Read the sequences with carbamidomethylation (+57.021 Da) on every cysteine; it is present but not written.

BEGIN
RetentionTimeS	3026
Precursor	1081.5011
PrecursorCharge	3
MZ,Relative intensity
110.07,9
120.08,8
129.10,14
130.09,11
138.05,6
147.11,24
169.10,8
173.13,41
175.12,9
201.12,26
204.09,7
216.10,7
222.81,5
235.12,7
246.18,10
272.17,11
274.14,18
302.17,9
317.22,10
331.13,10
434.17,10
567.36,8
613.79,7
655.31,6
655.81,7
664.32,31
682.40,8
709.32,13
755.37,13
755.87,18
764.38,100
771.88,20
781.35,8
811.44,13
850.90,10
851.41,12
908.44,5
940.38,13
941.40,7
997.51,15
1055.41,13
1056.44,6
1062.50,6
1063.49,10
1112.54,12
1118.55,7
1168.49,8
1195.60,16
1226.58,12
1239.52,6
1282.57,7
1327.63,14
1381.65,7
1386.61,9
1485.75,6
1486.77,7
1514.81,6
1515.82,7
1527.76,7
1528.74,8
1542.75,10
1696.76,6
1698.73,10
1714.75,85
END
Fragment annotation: y1 +K (147.11), y2 +V (246.18), y3 +A (317.22), y5 +HL (567.36), y6 +D (682.40), y7 +E (811.44), y8 +W (997.51), y9 +D (1112.54), y10 +N (1226.58), y10^2+ (613.79), y11 +T (1327.63), y11^2+ (664.32), y13 +SL (1527.76), y13^2+ (764.38), y1-H2O (129.10), y1-NH3 (130.09), y11-H2O^2+ (655.31), y11-NH3^2+ (655.81), y13-H2O^2+ (755.37), y13-NH3^2+ (755.87), b7-H2O (781.35), b14-NH3 (1698.73), int. SL-CO (173.13), int. SL (201.12), int. TN (216.10), int. SLT (302.17), int. TND (331.13), immonium H (110.07), immonium F (120.08)
Best match: PDDITQEEYGEFYKSLTNDWEDHLAVK (confidence 0.90)
PTMs: none
Precursor error: +2.7 ppm
Intensity explained: 54%
Source protein: Heat shock protein HSP 90-beta (HSP90AB1, P08238)
Location: 293-319
Residues the ladder does not order: P1-K14, S15-L16, H23-L24

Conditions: The sample analysed here came from Homo sapiens. Experimental condition: material: liver tissue; method: LC-MS/MS, Q Exactive HF. Precursor fragmentation: HCD.